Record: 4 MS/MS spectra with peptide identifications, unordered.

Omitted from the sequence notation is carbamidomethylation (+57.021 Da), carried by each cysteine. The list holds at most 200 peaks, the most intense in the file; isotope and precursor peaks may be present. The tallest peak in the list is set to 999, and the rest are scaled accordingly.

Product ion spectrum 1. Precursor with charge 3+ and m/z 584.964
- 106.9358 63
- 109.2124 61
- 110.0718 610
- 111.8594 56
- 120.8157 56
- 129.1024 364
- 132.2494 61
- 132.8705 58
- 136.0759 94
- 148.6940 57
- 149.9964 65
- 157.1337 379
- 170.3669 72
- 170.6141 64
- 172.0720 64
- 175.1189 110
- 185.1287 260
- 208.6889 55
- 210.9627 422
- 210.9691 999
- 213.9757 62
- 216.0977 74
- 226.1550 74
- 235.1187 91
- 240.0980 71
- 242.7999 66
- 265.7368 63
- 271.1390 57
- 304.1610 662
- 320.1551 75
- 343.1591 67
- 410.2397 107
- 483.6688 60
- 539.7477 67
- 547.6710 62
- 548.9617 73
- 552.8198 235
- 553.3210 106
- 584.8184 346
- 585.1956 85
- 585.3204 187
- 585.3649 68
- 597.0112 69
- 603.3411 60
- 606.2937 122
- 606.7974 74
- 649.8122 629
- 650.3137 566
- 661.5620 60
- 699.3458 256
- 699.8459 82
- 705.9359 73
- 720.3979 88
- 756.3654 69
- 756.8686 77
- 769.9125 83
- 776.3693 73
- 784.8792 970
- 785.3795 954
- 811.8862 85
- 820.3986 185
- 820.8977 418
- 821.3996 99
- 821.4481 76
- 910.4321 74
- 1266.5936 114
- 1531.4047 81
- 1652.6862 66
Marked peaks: 175.1189 = y1 +R | 304.1610 = y2 +E | 606.2937 = y10^2 | 649.8122 = y11^2 +S | 699.3458 = y12^2 +V | 756.3654 = y13^2 +N | 784.8792 = y14^2 +G | 820.3986 = y15^2 +A | 185.1287 = b2 +LA | 776.3693 = y14-NH3^2 | 811.8862 = y15-NH3^2 | 157.1337 = a2 | 271.1390 = int GNV | 606.7974 = y10^2 13C | 650.3137 = y11^2 13C | 699.8459 = y12^2 13C | 756.8686 = y13^2 13C | 785.3795 = y14^2 13C
Proposed peptides:
1. LAGNVSGSFTLMRDER: very high
Calculated monoisotopic mass: 1751.8625 Da; Explained intensity: 46%; From protein: Hepatocyte nuclear factor 6 (ONECUT1, Q9UBC0); Location: 141-156; Stretches of unproven order: G7-D14

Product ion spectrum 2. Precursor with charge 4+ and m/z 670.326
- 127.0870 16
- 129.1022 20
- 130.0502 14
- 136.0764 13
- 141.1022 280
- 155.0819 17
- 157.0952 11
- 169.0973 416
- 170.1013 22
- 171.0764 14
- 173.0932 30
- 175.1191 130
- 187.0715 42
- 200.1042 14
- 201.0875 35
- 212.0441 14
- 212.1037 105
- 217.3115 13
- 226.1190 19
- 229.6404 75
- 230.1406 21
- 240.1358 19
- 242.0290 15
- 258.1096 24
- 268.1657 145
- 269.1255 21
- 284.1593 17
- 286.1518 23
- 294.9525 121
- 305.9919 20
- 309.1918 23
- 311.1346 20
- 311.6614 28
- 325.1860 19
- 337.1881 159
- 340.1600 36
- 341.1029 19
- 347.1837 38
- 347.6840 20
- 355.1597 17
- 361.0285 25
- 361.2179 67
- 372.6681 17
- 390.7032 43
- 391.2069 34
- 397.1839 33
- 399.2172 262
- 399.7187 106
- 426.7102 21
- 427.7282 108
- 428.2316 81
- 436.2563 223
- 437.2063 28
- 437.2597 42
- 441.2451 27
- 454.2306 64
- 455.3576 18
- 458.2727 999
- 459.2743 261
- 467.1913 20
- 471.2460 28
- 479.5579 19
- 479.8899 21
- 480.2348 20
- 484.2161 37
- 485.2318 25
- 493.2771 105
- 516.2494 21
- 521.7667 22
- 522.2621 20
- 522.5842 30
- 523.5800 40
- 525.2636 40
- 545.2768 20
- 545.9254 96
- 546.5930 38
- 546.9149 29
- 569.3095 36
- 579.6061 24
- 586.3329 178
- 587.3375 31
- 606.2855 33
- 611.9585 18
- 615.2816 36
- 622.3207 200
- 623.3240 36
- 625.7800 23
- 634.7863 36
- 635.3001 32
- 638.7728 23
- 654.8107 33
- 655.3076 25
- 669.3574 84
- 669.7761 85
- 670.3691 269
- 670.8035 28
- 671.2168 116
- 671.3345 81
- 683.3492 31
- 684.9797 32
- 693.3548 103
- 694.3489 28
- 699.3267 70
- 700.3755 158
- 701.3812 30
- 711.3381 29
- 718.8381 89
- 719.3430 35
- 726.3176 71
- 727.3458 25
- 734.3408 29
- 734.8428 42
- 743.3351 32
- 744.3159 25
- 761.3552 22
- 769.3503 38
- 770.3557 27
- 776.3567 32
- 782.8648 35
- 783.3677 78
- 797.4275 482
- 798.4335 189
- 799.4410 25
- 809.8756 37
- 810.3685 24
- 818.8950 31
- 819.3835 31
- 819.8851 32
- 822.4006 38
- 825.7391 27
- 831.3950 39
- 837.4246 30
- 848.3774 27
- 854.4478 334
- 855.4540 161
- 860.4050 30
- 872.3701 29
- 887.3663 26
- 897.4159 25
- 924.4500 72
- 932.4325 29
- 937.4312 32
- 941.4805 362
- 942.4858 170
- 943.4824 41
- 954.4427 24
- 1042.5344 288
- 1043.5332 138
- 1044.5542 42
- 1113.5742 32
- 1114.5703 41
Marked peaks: 175.1191 = y1 +R | 361.2179 = y3 +SV | 458.2727 = y4 +P | 229.6404 = y4^2 | 586.3329 = y5 +Q | 700.3755 = y6 +N | 797.4275 = y7 +P | 399.2172 = y7^2 | 854.4478 = y8 +G | 427.7282 = y8^2 | 941.4805 = y9 +S | 471.2460 = y9^2 | 1042.5344 = y10 +T | 521.7667 = y10^2 | 1113.5742 = y11 +A | 169.0973 = b2 +PA | 337.1881 = b4 +PA | 436.2563 = b5 +V | 493.2771 = b6 +G | 622.3207 = b7 +E | 693.3548 = b8 +A | 822.4006 = b9 +E | 937.4312 = b10 +D | 654.8107 = b13^2 +KEN | 718.8381 = b14^2 +Q | 782.8648 = b15^2 +Q | 441.2451 = y4-NH3 | 569.3095 = y5-NH3 | 683.3492 = y6-NH3 | 390.7032 = y7-NH3^2 | 837.4246 = y8-NH3 | 924.4500 = y9-NH3 | 809.8756 = b16-NH3^2 | 141.1022 = a2 | 309.1918 = a4 | 127.0870 = int GP-CO | 155.0819 = int GP | 173.0932 = int AT | 187.0715 = int GE | 200.1042 = int QA | 201.0875 = int EA | 212.1037 = int PN | 226.1190 = int QP | 240.1358 = int APA | 258.1096 = int GEA | 268.1657 = int PAV | 269.1255 = int GPN | 284.1593 = int PSV | 325.1860 = int PAVG | 340.1600 = int PNQ | 397.1839 = int GPNQ | 454.2306 = int PAVGE | 525.2636 = int PAVGEA | 170.1013 = b2 13C | 230.1406 = y4^2 13C | 391.2069 = y7-NH3^2 13C | 399.7187 = y7^2 13C | 428.2316 = y8^2 13C | 437.2597 = b5 13C | 459.2743 = y4 13C | 587.3375 = y5 13C | 623.3240 = b7 13C | 655.3076 = b13^2 13C | 701.3812 = y6 13C | 719.3430 = b14^2 13C | 783.3677 = b15^2 13C | 798.4335 = y7 13C | 799.4410 = y7 13C2 | 855.4540 = y8 13C | 942.4858 = y9 13C | 943.4824 = y9 13C2 | 1043.5332 = y10 13C | 1114.5703 = y11 13C
Proposed peptides:
1. PAPAVGEAEDKENQQATSGPNQPSVR with an M+1 precursor: high
Calculated monoisotopic mass: 2676.2739 Da; Explained intensity: 74%; From protein: Y-box-binding protein 3 (YBX3, P16989); Location: 301-326; Stretches of unproven order: P1-A2, P3-A4, K11-N13, S24-V25

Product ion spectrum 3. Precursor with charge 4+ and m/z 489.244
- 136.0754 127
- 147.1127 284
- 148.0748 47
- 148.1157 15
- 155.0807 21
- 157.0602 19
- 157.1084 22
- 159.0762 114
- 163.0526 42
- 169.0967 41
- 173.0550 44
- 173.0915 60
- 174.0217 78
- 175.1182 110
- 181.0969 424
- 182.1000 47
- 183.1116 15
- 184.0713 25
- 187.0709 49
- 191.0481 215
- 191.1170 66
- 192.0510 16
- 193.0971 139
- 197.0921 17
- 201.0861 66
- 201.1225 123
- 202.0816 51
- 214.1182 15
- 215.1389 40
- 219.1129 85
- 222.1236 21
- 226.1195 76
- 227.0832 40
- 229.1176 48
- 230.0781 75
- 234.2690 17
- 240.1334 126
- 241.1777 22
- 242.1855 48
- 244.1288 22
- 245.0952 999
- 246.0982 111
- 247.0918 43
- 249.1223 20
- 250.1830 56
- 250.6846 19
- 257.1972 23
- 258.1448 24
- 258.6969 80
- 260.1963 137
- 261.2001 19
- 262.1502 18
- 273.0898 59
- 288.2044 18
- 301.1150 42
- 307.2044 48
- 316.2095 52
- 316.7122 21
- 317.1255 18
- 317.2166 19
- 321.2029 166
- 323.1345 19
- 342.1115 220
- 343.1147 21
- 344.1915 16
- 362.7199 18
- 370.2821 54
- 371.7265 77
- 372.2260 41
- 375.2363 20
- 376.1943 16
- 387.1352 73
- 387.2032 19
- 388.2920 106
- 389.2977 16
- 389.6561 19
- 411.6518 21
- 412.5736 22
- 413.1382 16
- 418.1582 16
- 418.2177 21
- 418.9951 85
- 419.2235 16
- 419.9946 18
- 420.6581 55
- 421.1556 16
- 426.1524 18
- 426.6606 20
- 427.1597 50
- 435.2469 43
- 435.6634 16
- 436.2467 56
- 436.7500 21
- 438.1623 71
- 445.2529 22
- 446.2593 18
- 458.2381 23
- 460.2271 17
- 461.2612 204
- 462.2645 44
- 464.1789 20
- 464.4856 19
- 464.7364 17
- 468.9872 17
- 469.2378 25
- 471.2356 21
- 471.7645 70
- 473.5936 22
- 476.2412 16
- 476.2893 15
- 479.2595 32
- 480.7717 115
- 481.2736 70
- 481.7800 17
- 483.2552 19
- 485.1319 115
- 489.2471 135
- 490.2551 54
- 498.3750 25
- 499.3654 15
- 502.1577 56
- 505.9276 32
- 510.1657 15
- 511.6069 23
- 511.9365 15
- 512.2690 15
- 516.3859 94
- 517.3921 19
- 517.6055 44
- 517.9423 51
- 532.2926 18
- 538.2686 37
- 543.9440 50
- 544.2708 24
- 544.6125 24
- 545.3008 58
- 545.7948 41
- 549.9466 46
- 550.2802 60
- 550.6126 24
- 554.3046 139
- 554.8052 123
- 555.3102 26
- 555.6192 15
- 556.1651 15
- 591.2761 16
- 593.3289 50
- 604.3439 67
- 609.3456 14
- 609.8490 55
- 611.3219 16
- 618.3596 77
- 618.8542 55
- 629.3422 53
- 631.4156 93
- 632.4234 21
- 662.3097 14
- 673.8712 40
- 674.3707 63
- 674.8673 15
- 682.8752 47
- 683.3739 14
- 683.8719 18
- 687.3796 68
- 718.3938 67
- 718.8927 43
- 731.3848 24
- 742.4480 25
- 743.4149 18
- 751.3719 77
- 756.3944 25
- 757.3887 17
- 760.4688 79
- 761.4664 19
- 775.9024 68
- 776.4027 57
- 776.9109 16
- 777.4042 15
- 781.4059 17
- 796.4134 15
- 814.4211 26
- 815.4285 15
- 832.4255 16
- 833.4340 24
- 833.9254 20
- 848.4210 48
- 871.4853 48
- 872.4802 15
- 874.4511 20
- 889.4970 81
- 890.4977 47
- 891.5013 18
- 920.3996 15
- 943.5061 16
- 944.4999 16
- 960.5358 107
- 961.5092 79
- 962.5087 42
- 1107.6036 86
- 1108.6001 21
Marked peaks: 147.1127 = y1 +K | 260.1963 = y2 +L | 388.2920 = y3 +K | 516.3859 = y4 +K | 258.6969 = y4^2 | 631.4156 = y5 +D | 316.2095 = y5^2 | 889.4970 = y7 +EE | 445.2529 = y7^2 | 960.5358 = y8 +A | 480.7717 = y8^2 | 1107.6036 = y9 +F | 554.3046 = y9^2 | 412.5736 = y10^3 +K | 682.8752 = y11^2 +E | 718.3938 = y12^2 +A | 479.2595 = y12^3 | 775.9024 = y13^2 +D | 517.6055 = y13^3 | 555.6192 = y14^3 +N | 191.0481 = b1 +(carb)-M(ox) | 242.1855 = y2-H2O | 370.2821 = y3-H2O | 498.3750 = y4-H2O | 250.1830 = y4-NH3^2 | 307.2044 = y5-H2O^2 | 742.4480 = y6-H2O | 371.7265 = y6-H2O^2 | 871.4853 = y7-H2O | 436.2467 = y7-H2O^2 | 943.5061 = y8-NH3 | 471.7645 = y8-H2O^2 | 545.3008 = y9-H2O^2 | 545.7948 = y9-NH3^2 | 609.3456 = y10-H2O^2 | 673.8712 = y11-H2O^2 | 226.1195 = b2-CH4SO | 387.1352 = b3-NH3 | 502.1577 = b4-NH3 | 163.0526 = a1 | 489.2471 = parent^4 | 301.1150 = int NDA | 372.2260 = int DKK | 148.1157 = y1 13C | 192.0510 = b1 13C | 250.6846 = y4-NH3^2 13C | 261.2001 = y2 13C | 316.7122 = y5^2 13C | 389.2977 = y3 13C | 436.7500 = y7-H2O^2 13C | 481.2736 = y8^2 13C | 481.7800 = y8^2 13C2 | 517.3921 = y4 13C | 517.9423 = y13^3 13C | 554.8052 = y9^2 13C | 555.3102 = y9^2 13C2 | 632.4234 = y5 13C | 674.3707 = y11-H2O^2 13C | 674.8673 = y11-H2O^2 13C2 | 683.3739 = y11^2 13C | 683.8719 = y11^2 13C2 | 718.8927 = y12^2 13C | 776.4027 = y13^2 13C | 776.9109 = y13^2 13C2 | 890.4977 = y7 13C | 891.5013 = y7 13C2 | 1108.6001 = y9 13C
Proposed peptides:
1. (carb)-M(ox)VNDAEKFAEEDKKLK: very high
Calculated monoisotopic mass: 1952.9513 Da; Explained intensity: 36%; From protein: Endoplasmic reticulum chaperone BiP (HSPA5, P11021); Location: 541-556; Stretches of unproven order: none

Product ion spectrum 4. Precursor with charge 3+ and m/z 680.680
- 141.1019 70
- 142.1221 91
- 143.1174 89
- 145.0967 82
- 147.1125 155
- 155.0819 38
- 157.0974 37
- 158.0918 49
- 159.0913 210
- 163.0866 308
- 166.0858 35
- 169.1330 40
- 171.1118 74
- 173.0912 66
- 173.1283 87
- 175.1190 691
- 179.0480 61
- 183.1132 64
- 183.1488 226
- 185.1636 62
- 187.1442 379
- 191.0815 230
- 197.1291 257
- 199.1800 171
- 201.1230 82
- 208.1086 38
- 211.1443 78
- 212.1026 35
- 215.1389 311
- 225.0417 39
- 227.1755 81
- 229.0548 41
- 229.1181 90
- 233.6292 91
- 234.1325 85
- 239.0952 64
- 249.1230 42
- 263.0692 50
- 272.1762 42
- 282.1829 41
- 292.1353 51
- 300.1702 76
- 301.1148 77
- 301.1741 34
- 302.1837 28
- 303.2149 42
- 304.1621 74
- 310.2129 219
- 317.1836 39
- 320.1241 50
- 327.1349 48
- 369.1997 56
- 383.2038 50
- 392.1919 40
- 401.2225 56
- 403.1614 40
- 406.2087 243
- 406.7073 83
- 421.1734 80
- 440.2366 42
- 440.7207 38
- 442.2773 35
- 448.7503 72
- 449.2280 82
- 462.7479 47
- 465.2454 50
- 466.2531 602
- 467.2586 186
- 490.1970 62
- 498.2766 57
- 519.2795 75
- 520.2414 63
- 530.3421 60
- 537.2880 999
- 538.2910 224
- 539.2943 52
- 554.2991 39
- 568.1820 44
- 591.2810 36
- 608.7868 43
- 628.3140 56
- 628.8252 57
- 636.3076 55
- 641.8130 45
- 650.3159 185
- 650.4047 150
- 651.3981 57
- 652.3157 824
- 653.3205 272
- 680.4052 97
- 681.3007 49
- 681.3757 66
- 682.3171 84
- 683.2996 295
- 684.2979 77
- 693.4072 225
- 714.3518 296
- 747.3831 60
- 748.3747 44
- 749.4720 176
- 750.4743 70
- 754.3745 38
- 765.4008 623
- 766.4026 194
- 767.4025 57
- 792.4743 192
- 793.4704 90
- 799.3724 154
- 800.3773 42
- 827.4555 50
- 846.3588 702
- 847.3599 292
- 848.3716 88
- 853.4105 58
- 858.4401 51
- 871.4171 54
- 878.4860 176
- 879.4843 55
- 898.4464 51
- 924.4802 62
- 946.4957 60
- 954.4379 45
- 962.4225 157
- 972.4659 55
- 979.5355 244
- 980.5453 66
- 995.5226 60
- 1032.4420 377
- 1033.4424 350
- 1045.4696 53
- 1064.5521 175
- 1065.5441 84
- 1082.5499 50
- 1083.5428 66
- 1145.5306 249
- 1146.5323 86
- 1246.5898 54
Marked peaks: 175.1190 = y1 +R | 369.1997 = y3 +GH | 466.2531 = y4 +P | 233.6292 = y4^2 | 537.2880 = y5 +A | 652.3157 = y6 +D | 765.4008 = y7 +I | 383.2038 = y7^2 | 878.4860 = y8 +I | 979.5355 = y9 +T | 191.0815 = b1 +(carb)-F | 320.1241 = b2 +E | 421.1734 = b3 +T | 962.4225 = b7 | 158.0918 = y1-NH3 | 449.2280 = y4-NH3 | 747.3831 = y7-H2O | 748.3747 = y7-NH3 | 403.1614 = b3-H2O | 490.1970 = b4-H2O | 163.0866 = a1 | 155.0819 = int PG | 173.1283 = int VT-CO | 183.1132 = int VT-H2O | 187.1442 = int TI-CO | 197.1291 = int TI-H2O | 199.1800 = int II-CO | 201.1230 = int VT | 215.1389 = int TI | 227.1755 = int II | 229.1181 = int ID | 317.1836 = int TSK | 327.1349 = int YY | 554.2991 = int KYYV | 467.2586 = y4 13C | 538.2910 = y5 13C | 539.2943 = y5 13C2 | 653.3205 = y6 13C | 766.4026 = y7 13C | 767.4025 = y7 13C2 | 879.4843 = y8 13C | 980.5453 = y9 13C
Proposed peptides:
1. (carb)-FETSKYYVTIIDAPGHR: very high
Calculated monoisotopic mass: 2039.0112 Da; Explained intensity: 47%; Stretches of unproven order: S4-Y7, G15-H16

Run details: The analysed material came from Homo sapiens. Proteolytic enzyme: trypsin. Fragmentation by HCD.